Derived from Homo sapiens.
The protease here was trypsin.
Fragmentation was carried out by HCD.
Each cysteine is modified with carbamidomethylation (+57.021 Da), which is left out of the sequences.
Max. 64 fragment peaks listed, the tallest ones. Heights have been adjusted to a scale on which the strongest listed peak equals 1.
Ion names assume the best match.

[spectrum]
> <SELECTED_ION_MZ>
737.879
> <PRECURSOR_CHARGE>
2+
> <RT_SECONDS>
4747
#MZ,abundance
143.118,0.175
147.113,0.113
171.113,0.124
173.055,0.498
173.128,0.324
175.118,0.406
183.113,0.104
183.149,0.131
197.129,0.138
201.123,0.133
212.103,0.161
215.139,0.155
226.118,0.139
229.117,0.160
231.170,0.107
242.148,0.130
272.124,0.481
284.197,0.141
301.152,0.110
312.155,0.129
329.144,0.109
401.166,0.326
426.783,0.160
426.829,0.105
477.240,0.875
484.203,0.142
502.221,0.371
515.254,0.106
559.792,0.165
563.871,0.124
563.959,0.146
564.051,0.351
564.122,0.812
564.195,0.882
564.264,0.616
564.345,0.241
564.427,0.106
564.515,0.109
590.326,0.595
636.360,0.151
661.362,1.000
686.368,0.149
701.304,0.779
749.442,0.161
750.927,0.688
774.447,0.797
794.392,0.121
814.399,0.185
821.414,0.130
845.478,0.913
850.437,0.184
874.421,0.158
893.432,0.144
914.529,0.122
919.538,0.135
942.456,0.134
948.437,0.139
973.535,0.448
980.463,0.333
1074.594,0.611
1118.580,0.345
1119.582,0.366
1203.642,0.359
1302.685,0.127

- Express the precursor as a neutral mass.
  The calculation (m/z − 1.00728) × 2 returns 1473.743 Da.

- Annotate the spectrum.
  {"173.055": "b1", "173.128": "int(LS-CO)", "175.118": "y1", "183.113": "int(LS-H2O)", "201.123": "int(LS)", "229.117": "int(VE)", "272.124": "b2", "301.152": "int(TQA)", "401.166": "b3", "477.240": "y4", "484.203": "b4-H2O", "502.221": "b4", "590.326": "y5", "661.362": "y6", "701.304": "b6", "774.447": "y7", "814.399": "b7", "845.478": "y8", "973.535": "y9", "1074.594": "y10", "1203.642": "y11", "1302.685": "y12"}

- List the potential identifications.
  [+43.0058]-EVETQALALSTNR, 0.99